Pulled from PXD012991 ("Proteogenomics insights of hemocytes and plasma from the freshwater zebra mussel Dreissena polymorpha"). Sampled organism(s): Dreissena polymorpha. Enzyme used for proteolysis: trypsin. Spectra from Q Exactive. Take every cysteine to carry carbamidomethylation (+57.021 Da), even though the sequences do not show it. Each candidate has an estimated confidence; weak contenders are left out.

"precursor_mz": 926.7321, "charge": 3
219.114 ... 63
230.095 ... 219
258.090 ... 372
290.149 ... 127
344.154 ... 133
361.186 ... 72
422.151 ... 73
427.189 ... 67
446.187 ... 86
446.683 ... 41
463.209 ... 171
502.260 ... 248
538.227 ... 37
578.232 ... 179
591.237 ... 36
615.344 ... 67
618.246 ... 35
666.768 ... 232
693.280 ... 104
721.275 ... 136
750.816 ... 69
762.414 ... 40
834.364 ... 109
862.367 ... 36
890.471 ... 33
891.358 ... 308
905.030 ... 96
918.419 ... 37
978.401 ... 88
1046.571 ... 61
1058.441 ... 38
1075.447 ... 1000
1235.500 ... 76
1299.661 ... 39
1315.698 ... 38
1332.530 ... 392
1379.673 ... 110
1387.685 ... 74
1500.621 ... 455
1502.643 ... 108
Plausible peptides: {"DGK[Carbamyl]TPAMCGGFIPAPCPSPTDDCQR": "40%"}
Precursor neutral mass: 2777.174 Da
Ion assignments: 230.10 [PC-CO internal]; 258.09 [PC internal]; 344.15 [b3]; 422.15 [CGGF internal]; 427.19 [b4-H2O]; 446.19 [y7^2]; 463.21 [y3]; 538.23 [y9^2]; 578.23 [y4]; 618.25 [y10^2]; 666.77 [y11^2]; 693.28 [y12-H2O^2]; 750.82 [y13^2]; 891.36 [y7]; 978.40 [y8]; 1058.44 [y9-NH3]; 1075.45 [y9]; 1235.50 [y10]; 1332.53 [y11]; 1500.62 [y13]